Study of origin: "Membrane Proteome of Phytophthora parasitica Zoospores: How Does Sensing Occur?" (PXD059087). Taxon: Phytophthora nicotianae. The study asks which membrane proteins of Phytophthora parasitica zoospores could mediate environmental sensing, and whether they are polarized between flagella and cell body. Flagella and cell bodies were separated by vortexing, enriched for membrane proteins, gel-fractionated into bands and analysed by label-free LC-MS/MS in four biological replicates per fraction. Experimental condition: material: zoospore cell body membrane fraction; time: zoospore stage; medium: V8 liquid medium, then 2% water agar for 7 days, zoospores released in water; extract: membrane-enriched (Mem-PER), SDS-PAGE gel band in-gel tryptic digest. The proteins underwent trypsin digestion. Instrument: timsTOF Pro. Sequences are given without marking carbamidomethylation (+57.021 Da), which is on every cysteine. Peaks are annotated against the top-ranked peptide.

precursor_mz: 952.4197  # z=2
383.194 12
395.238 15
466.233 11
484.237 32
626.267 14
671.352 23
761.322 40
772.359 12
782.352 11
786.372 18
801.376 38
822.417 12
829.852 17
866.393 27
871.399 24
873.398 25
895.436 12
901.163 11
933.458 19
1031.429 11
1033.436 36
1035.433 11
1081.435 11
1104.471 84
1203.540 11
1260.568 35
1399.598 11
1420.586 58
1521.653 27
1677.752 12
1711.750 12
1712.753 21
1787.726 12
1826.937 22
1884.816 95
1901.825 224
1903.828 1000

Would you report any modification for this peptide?
No, none.

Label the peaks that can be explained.
y5 671.35
y6 786.37
y7 873.40
y8 1033.44
y9 1104.47
y10 1203.54
y11 1260.57
y12 1420.59
y13 1521.65
y13^2+ 761.32
y15^2+ 866.39
b4 383.19
b5 484.24
b9 871.40
b10 1031.43
b5-H2O 466.23
b6-H2O 626.27
b8-H2O 782.35
precursor 1903.83

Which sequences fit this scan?
DGPITCGVACSDEFTFK
Confidence: almost certain

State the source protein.
Peptidase C1A papain C-terminal domain-containing protein (L914_07510, W2NGT6), residues 232 to 248 (other genes whose proteins hold it: 2).